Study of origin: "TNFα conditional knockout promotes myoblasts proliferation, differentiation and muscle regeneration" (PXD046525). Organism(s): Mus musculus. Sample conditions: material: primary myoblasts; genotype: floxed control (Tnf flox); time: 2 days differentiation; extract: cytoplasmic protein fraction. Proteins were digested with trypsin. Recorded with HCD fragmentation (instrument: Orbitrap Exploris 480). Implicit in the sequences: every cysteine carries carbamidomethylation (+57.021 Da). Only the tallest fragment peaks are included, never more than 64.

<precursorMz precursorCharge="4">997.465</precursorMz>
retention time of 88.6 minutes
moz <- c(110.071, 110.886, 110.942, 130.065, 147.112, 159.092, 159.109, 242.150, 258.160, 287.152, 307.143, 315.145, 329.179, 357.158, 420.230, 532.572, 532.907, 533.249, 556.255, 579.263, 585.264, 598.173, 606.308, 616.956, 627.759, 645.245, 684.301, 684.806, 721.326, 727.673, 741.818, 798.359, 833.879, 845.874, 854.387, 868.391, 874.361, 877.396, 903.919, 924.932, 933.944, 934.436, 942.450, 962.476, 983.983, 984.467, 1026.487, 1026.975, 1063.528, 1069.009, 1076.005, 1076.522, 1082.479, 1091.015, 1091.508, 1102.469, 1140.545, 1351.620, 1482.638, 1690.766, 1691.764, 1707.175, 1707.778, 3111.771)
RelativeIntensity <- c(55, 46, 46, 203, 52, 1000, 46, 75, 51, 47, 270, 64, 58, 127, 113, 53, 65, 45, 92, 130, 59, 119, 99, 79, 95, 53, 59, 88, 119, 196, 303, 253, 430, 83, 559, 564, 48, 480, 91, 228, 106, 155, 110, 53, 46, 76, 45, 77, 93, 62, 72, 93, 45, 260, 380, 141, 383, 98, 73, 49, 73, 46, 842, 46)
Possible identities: {"HDDDDIRGCAVLDLASLQWVPMQCQTQLDWICK": "very high, 99%"}
Modifications: only the fixed ones
Elemental formula: C170H264N48O55S4
Calculated mass: 3985.8219 Da
Matched intensity: 85%
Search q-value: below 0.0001
Protein: C-type mannose receptor 2 (Mrc2, Q64449)
Position in protein: 776-808
Taxon: Mus musculus
Precursor neutral mass: 3985.831 Da
Order taken from the database: H1-D2, I6-V11, Q18-W19, P21-Q23, C24-Q25, Q27-L28
Matched peaks:
- Imm-H, 110.07
- y1, 147.11
- Imm-W, 159.09
- internal LQ, 242.15
- internal QW-CO, 287.15
- y2, 307.14
- internal QW, 315.15
- internal SLQ, 329.18
- internal PMQ, 357.16
- y3, 420.23
- b14³⁺, 532.57
- b14³⁺ isotope, 532.91
- b15³⁺, 556.26
- b16³⁺, 585.26
- b5, 598.17
- y4, 606.31
- b11²⁺, 627.76
- internal PMQCQ, 645.25
- b12²⁺, 684.30
- b12²⁺ isotope, 684.81
- y5, 721.33
- b19³⁺, 727.67
- b13²⁺, 741.82
- b14²⁺, 798.36
- b15²⁺, 833.88
- y13-NH3²⁺, 845.87
- y13²⁺, 854.39
- b16-H2O²⁺, 868.39
- b16²⁺, 877.40
- y14²⁺, 903.92
- b17-H2O²⁺, 924.93
- b17²⁺, 933.94
- y31⁴⁺, 934.44
- y7, 962.48
- y8, 1063.53
- b19-NH3²⁺, 1082.48
- b19²⁺, 1091.02
- b19²⁺ isotope, 1091.51
- b20²⁺, 1140.55
- y10, 1351.62
- b13, 1482.64
- y13-NH3, 1690.77
- y13-NH3 isotope, 1691.76
- y13, 1707.78